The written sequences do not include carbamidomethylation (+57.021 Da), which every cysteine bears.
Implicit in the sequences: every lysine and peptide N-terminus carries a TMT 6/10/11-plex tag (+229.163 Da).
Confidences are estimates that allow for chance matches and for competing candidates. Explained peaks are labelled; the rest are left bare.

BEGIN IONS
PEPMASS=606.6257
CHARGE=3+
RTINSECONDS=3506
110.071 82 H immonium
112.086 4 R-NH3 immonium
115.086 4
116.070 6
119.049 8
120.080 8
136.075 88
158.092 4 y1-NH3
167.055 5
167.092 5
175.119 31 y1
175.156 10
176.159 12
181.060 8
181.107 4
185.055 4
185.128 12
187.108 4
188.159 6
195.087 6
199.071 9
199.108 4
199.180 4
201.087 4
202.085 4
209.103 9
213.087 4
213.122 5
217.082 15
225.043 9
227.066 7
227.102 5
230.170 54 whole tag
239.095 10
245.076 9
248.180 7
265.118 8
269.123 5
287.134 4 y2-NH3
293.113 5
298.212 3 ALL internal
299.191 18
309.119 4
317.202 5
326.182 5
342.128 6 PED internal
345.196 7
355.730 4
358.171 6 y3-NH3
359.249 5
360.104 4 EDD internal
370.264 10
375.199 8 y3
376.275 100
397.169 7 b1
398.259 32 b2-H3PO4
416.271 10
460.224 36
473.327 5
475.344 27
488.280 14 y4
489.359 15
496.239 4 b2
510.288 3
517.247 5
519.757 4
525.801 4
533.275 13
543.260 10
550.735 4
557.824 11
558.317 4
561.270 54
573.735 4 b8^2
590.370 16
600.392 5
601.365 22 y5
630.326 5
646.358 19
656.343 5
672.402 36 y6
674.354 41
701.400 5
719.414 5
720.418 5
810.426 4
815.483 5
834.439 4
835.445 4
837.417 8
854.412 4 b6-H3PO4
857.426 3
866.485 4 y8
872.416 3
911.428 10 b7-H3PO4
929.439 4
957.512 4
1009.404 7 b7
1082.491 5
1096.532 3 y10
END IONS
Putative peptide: S[Phospho]VPEDDGHALLAER
Confidence: firm
Alternative assignments: -
Modifications: phosphorylation on S1
Elemental formula: C71[13C]4H122N20[15N]O29P
Explained intensity: 30%
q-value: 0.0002
Source protein: A-kinase anchor protein 12 (AKAP12, Q02952)
Location: 1674-1687
Precursor neutral mass: 1816.855 Da

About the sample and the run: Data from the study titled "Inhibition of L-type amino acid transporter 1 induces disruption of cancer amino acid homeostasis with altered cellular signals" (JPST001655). The specimen is from Homo sapiens. The sample: material: biliary tract cancer cells; strain: KKU-100; time: 30 min; extract: Fe(III)-IMAC phosphopeptide enrichment. Protein cleavage by trypsin. MS/MS acquired on Q Exactive.